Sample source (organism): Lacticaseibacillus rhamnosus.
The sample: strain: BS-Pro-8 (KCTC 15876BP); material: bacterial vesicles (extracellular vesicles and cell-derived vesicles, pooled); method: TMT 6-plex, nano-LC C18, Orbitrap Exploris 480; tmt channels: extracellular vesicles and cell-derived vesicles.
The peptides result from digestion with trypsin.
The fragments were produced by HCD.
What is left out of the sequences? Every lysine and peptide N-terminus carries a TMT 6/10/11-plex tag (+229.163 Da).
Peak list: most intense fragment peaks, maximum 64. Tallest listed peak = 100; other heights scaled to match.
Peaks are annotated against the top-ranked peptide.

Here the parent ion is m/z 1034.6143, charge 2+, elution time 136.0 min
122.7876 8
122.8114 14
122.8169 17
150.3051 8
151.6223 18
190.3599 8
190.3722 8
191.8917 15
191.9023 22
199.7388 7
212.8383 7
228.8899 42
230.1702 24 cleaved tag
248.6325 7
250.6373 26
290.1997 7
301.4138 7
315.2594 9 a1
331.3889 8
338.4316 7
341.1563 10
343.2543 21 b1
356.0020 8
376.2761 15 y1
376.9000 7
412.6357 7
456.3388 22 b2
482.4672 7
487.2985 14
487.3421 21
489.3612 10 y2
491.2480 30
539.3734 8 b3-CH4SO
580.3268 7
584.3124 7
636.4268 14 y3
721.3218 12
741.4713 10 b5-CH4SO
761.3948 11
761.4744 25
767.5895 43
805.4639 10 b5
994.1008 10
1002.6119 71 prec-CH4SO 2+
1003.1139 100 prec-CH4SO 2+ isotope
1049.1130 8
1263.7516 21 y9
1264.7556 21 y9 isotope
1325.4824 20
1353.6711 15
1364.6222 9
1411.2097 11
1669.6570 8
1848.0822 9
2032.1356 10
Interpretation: LIM(ox)TTPTTNLTFIK - very likely
PTMs: oxidation on M3 | Elemental formula: C89[13C]8H164N18[15N]2O26S | Theoretical neutral mass: 2067.2055 Da | Precursor error: +4.1 ppm